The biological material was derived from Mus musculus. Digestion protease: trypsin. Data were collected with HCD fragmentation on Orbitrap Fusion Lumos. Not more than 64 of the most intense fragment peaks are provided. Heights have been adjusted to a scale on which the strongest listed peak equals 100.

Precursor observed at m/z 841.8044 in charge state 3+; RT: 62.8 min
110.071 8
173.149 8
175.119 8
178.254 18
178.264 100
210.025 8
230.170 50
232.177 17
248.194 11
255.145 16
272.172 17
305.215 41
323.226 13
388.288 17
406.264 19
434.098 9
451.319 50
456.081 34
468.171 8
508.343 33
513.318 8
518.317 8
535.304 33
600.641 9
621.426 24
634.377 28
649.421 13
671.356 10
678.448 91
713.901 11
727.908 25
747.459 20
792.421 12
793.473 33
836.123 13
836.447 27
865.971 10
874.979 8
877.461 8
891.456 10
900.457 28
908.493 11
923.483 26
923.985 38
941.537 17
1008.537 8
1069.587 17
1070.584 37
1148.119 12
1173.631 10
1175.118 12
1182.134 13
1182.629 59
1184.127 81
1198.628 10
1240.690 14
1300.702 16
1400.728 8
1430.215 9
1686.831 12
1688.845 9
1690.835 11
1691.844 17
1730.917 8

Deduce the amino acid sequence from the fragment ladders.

Precursor m/z 841.8044 at 3+ works out to 2522.391 Da neutral mass.

y series, C-terminal end first, starting from the mass of water plus a proton (19.018):
y1 451.319: +432.301 = K(+304.21)
y2 508.343: +57.024 = G
y3 621.426: +113.083 = L/I
y4 678.448: +57.022 = G
y5 793.473: +115.025 = D
y7 1069.587: +276.114 = a gap that may be E + F (this step gives no order)
How far from the last y ion to MH+? 1453.81 = an unresolved gap

b series (read from the N-terminus; start 1.007, a proton):
b1 406.264: +405.257 = T with the terminal +304.21
b2 535.304: +129.040 = E
b3 634.377: +99.073 = V
b4 747.459: +113.082 = L/I
b 1730.917: +983.458 = an unresolved gap

Between the cleavages of b 747.459 and y 1069.587, by the precursor mass: 707.36 = an unresolved gap

So far the sequence reads [TMTpro]-TEVL<707.36><276.114>DGLGK[TMTpro], with masses in place of the unread parts. L is written for L/I.

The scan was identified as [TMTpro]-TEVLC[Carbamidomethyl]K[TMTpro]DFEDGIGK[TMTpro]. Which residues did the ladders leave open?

The gap of 707.36 is C[Carbamidomethyl]K[TMTpro]D, calculated 707.360.
The gap of 276.114 is FE, calculated 276.111.
Peptide mass: 2522.387 Da (calculated).

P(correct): 0.99
Peak annotations: 305.215 (tag ion); 406.264 (b1); 451.319 (y1); 508.343 (y2); 535.304 (b2); 621.426 (y3); 634.377 (b3); 678.448 (y4); 727.908 (b7++); 747.459 (b4); 793.473 (y5); 836.123 (parent-NH3+++); 865.971 (b9++); 923.483 (b10++); 923.985 (b10++ isotope); 1008.537 (b12++); 1069.587 (y7); 1730.917 (b9)